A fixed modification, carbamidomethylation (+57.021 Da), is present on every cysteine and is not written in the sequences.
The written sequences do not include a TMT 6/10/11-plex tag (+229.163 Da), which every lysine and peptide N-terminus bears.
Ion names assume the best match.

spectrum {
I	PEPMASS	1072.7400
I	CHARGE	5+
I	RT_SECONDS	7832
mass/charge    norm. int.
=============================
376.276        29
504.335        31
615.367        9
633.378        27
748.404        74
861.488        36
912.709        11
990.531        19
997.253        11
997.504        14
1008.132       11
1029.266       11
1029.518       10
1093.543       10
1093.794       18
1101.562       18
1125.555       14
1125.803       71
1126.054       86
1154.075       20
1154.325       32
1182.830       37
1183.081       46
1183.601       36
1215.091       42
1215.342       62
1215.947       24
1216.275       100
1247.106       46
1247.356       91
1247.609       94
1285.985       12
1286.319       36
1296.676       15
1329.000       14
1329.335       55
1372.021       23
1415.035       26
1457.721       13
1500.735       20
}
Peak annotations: y1 +K (376.276); y2 +Q (504.335); y3 +E (633.378); y4 +D (748.404); y5 +L (861.488); y6 +E (990.531); b24+++ (1215.947); b26+++ +PL (1285.985); b27+++ +E (1329.000); y3-H2O (615.367); y7-NH3 (1101.562); b24+++ iso1 (1216.275); b26+++ iso1 (1286.319); b27+++ iso1 (1329.335)
Assignment: KQSEEIIEEKPEEVVEQVEET(ph)HEEPLEQEQELDEQK (toss-up, 50%) / KQS(ph)EEIIEEKPEEVVEQVEETHEEPLEQEQELDEQK (toss-up, 40%)
Too few site-determining ions to place the modification firmly.
Measured neutral mass: 5358.664 Da

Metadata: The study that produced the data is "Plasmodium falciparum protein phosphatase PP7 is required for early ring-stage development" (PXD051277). Sample source (organism): Plasmodium falciparum 3D7. Recorded for this sample: strain: 3D7 DiCre PP7-HA:loxP; material: schizonts (saponin-lysed parasite pellet); medium: RPMI 1640 with Albumax II in human erythrocytes; extract: SMOAC phosphopeptide enrichment, basic reversed-phase fractionation; tmt channels: vehicle (DMSO) vs rapamycin-induced PP7 disruption, 5 each; fraction: fraction 4. Peptides were produced with trypsin as the protease. Run on Orbitrap Eclipse, fragmented with CID.